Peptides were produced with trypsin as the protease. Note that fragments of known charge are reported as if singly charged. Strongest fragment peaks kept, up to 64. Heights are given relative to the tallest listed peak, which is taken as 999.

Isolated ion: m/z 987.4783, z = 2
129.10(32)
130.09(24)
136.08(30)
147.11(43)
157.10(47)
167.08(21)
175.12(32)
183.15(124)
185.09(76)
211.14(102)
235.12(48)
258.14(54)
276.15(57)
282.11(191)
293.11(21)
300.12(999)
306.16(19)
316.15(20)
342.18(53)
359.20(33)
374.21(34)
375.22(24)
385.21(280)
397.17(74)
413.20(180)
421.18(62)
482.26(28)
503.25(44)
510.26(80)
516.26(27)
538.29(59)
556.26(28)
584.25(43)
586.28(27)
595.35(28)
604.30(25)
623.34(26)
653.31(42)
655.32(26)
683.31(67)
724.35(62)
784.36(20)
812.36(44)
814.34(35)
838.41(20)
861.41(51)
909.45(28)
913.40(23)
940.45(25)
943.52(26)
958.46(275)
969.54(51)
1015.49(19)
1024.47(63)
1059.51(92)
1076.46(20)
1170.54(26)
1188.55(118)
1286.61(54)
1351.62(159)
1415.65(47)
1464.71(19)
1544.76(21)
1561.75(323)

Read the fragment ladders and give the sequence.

The uncharged mass of the precursor at m/z 987.4783 (2+) is 1972.942 Da.

y series read C-terminus first; origin at water plus a proton (19.018):
y1 147.11: +128.09 = K
y2 276.15: +129.04 = E
y3 375.22: +99.07 = V
y4 538.29: +163.07 = Y
y5 653.31: +115.02 = D
y6 724.35: +71.04 = A
y7 861.41: +137.06 = H
y8 958.46: +97.05 = P
y9 1059.51: +101.05 = T
y10 1188.55: +129.04 = E
y11 1351.62: +163.07 = Y
y12 1464.71: +113.09 = L/I
y13 1561.75: +97.04 = P
Gap from the last y ion to MH+: 412.20 = an unassigned stretch

b ladder, starting at 1.007 for a proton, read from the N-terminus:
b2 185.09: +184.08 = a gap (could be P + S, in either order)
b3 300.12: +115.03 = D
b4 413.20: +113.08 = L/I
b5 510.26: +97.06 = P
b6 623.34: +113.08 = L/I

From these steps alone: [184.08 Da]DLPLYETPHADYVEK. Mass does not tell L from I, so L stands for either.

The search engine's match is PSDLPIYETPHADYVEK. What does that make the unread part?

The gap of 184.08 is PS, calculated 184.085.
Total: 1972.942 Da calculated, 1972.942 Da from the precursor.

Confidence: almost certain
Labelled peaks: 300.12 b3 | 1561.75 y13 | 385.21 a4 | 958.46 y8 | 282.11 b3-H2O | 413.20 b4 | 1351.62 y11 | 183.15 int(LP-CO) | 1188.55 y10 | 211.14 int(LP) | 1059.51 y9 | 510.26 b5 | 185.09 b2 | 683.31 int(PHADYV) | 724.35 y6 | 421.18 int(PHAD) | 538.29 y4 | 276.15 y2 | 258.14 y2-H2O | 861.41 y7 | 235.12 int(PH) | 157.10 a2 | 503.25 int(PIYE) | 584.25 int(PHADY) | 147.11 y1 | 653.31 y5 | 374.21 int(PIY) | 129.10 y1-H2O | 136.08 immonium Y | 482.26 a5 | 595.35 a6 | 1170.54 y10-H2O | 623.34 b6 | 940.45 y8-H2O | 604.30 int(PIYET) | 375.22 y3 | 130.09 y1-NH3 | 167.08 b2-H2O | 293.11 int(YE) | 316.15 int(SDL) | 306.16 int(PHA) | 1464.71 y12